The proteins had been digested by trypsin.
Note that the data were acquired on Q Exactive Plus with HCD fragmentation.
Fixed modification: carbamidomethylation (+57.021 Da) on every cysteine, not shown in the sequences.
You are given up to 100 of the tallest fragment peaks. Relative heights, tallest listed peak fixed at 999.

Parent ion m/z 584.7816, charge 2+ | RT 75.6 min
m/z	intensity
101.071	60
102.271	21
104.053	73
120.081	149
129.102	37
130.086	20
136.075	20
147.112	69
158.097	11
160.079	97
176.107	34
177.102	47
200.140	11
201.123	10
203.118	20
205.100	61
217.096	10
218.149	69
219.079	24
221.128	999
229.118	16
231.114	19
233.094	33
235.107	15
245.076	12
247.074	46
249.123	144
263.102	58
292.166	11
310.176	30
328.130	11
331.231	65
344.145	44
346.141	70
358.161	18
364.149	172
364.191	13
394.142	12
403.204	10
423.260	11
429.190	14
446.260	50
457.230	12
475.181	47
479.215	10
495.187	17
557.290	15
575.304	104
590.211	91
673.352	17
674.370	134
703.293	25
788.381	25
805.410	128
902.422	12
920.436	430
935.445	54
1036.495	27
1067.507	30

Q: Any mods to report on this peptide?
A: No, none to report.

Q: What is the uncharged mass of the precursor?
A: In daltons, 1167.549, from (m/z − 1.00728) × 2.

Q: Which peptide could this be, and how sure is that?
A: TFDMVEDIAK, confident

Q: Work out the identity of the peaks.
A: 104.053 is immonium M, 120.081 is immonium F, 129.102 is y1-18, 130.086 is y1-17, 147.112 is y1, 200.140 is y2-18, 201.123 is y2-17, 218.149 is y2, 219.079 is internal DM-28, 221.128 is a2, 229.118 is internal VE, 231.114 is b2-18, 235.107 is internal FD-28, 245.076 is internal ED, 247.074 is internal DM, 249.123 is b2, 263.102 is internal FD, 331.231 is y3, 344.145 is internal VED, 346.141 is b3-18, 358.161 is internal EDI, 364.149 is b3, 394.142 is internal FDM, 403.204 is y7(2+), 446.260 is y4, 457.230 is internal VEDI, 475.181 is internal DMVE, 495.187 is b4, 557.290 is y5-18, 575.304 is y5, 674.370 is y6, 788.381 is y7-17, 805.410 is y7, 902.422 is y8-18, 920.436 is y8, 1067.507 is y9